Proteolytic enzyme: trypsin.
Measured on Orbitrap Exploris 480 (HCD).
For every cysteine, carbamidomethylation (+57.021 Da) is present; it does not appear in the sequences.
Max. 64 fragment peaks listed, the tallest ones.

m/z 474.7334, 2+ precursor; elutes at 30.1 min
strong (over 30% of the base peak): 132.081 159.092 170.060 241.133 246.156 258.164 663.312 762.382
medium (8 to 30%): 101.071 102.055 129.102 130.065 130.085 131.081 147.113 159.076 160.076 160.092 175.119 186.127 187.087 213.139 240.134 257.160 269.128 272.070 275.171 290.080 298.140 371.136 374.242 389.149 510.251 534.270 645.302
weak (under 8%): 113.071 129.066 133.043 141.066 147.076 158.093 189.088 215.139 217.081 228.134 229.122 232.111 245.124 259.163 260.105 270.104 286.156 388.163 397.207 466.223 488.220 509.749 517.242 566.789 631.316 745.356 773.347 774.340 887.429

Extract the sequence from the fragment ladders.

Neutral precursor mass: 947.452 Da, from m/z 474.7334 at charge 2+.

The y series is read from the C-terminus and starts from water plus a proton (19.018):
y1 147.113: +128.095 = K
y2 275.171: +128.058 = Q
y3 374.242: +99.071 = V
y4 534.270: +160.028 = C(+57.02)
y5 663.312: +129.042 = E
y6 762.382: +99.070 = V
MH+ - last y ion: 186.08 = W

WVECVQK is the matched peptide, and its calculated mass is 947.453 Da.

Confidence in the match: confident
Assigned peaks: immonium W at 159.092; a2 at 258.164; y5 at 663.312; y6 at 762.382; y1-H2O at 129.102; int VEC at 389.149; y5-H2O at 645.302; y2 at 275.171; y4 at 534.270; y2-H2O at 257.160; y1 at 147.113; immonium E at 102.055; y3 at 374.242; y1-NH3 at 130.085; int VEC-H2O at 371.136; immonium Q at 101.071; immonium C(cam) at 133.043; b2 at 286.156; int CVQ at 388.163; y4-NH3 at 517.242; y6-NH3 at 745.356; p-NH3++ at 466.223; int VECV at 488.220